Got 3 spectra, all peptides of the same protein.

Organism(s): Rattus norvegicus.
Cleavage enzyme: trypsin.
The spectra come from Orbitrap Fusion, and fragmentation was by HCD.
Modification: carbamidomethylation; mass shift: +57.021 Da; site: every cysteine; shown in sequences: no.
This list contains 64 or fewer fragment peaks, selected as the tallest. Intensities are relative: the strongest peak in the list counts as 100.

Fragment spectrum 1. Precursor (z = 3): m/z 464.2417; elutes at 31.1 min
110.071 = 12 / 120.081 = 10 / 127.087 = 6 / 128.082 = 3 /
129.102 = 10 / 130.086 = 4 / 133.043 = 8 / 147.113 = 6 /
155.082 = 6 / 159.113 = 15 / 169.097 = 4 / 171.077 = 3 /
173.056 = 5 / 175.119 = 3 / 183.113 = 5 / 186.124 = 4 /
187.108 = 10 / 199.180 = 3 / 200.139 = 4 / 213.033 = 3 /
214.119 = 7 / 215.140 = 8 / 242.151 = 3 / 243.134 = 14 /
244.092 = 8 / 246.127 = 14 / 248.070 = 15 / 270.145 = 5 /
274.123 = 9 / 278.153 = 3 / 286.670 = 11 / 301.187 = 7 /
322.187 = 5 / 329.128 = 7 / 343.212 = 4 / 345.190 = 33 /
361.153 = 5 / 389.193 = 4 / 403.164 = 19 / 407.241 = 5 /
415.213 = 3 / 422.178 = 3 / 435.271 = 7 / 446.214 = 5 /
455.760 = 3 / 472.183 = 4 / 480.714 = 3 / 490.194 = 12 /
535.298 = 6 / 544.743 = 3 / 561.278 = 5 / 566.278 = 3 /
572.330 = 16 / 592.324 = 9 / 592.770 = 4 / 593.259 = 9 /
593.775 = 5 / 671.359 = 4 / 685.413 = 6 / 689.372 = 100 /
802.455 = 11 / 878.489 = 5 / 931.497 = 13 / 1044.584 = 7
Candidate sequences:
1. VSCLEIPGPHGPK (99%)
Peak assignments:
m/z 147.11: y1+
m/z 301.19: y3+
m/z 535.30: y5+
m/z 592.32: y6+
m/z 689.37: y7+
m/z 345.19: y7++
m/z 802.46: y8+
m/z 931.50: y9+
m/z 1044.58: y10+
m/z 187.11: b2+
m/z 129.10: y1-H2O+
m/z 130.09: y1-NH3+
m/z 169.10: b2-H2O+
m/z 329.13: b3-H2O+
m/z 159.11: a2+
m/z 127.09: int PG-CO
m/z 155.08: int PG
m/z 215.14: int LE-CO
m/z 243.13: int LE
m/z 246.13: int CL-CO
m/z 248.07: int SC
m/z 274.12: int CL
m/z 361.15: int SCL
m/z 389.19: int PGPH
m/z 403.16: int CLE
m/z 446.21: int PGPHG
m/z 490.19: int SCLE
m/z 110.07: immonium H
m/z 133.04: immonium C(cam)

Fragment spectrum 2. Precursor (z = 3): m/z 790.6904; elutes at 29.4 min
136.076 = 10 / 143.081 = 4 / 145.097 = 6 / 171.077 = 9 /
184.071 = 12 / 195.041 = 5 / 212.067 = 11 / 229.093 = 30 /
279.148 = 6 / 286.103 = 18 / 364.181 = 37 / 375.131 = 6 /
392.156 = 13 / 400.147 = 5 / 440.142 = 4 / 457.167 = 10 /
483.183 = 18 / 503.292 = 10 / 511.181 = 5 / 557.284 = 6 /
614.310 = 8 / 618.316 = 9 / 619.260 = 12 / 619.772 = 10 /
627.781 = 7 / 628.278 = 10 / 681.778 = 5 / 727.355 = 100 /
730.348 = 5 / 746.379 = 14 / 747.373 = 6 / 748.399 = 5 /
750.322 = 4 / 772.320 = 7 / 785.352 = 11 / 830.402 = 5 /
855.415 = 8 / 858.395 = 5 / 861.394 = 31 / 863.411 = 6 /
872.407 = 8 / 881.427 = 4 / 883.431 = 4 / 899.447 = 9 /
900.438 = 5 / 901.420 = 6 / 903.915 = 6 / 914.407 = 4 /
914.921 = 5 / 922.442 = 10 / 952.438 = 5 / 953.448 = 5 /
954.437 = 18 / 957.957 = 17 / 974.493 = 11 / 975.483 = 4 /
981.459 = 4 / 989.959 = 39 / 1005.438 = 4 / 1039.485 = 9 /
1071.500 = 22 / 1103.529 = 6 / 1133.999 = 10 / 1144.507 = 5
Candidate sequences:
1. NNYATM[+15.9949]RPDSTEIDQDTINR (99%)
Peak assignments:
m/z 503.29: y4+
m/z 618.32: y5+
m/z 746.38: y6+
m/z 861.39: y7+
m/z 974.49: y8+
m/z 1103.53: y9+
m/z 830.40: y14++
m/z 903.92: y15++
m/z 954.44: y16++
m/z 989.96: y17++
m/z 1071.50: y18++
m/z 229.09: b2+
m/z 392.16: b3+
m/z 922.44: y16-CH4SO++
m/z 957.96: y17-CH4SO++
m/z 981.46: y17-NH3++
m/z 1039.49: y18-CH4SO++
m/z 212.07: b2-NH3+
m/z 375.13: b3-NH3+
m/z 136.08: immonium Y

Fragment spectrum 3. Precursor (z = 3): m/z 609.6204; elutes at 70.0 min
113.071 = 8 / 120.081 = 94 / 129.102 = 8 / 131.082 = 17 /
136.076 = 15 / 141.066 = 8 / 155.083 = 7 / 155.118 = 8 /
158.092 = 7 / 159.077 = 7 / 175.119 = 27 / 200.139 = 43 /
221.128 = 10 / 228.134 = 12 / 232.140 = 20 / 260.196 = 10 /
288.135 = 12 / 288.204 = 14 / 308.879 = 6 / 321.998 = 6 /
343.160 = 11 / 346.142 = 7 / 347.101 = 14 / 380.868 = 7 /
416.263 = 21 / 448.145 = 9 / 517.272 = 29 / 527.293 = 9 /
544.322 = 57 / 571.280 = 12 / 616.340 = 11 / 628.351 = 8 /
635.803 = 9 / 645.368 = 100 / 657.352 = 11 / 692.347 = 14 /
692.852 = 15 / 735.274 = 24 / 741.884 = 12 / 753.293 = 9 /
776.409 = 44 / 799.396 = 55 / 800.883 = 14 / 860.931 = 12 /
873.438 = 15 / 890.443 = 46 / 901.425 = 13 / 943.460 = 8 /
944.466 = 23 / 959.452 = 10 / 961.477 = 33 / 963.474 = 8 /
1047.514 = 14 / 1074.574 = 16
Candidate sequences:
1. GTFTDCALANMTQQIR (99%)
Peak assignments:
m/z 175.12: y1+
m/z 288.20: y2+
m/z 416.26: y3+
m/z 544.32: y4+
m/z 645.37: y5+
m/z 776.41: y6+
m/z 1074.57: y9+
m/z 159.08: b2+
m/z 753.29: b7+
m/z 158.09: y1-NH3+
m/z 527.29: y4-NH3+
m/z 944.47: y8-NH3+
m/z 141.07: b2-H2O+
m/z 288.14: b3-H2O+
m/z 735.27: b7-H2O+
m/z 131.08: a2+
m/z 347.10: int DCA
m/z 120.08: immonium F

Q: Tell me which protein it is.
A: Collagen alpha-2(VI) chain (Col6a2, A6JKC0).

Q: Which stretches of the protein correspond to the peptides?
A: GTFTDCALANMTQQIR (139-154), NNYATMRPDSTEIDQDTINR (222-241), VSCLEIPGPHGPK (257-269).

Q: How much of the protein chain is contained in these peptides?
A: They account for 49 of the protein's 1027 residues (5%).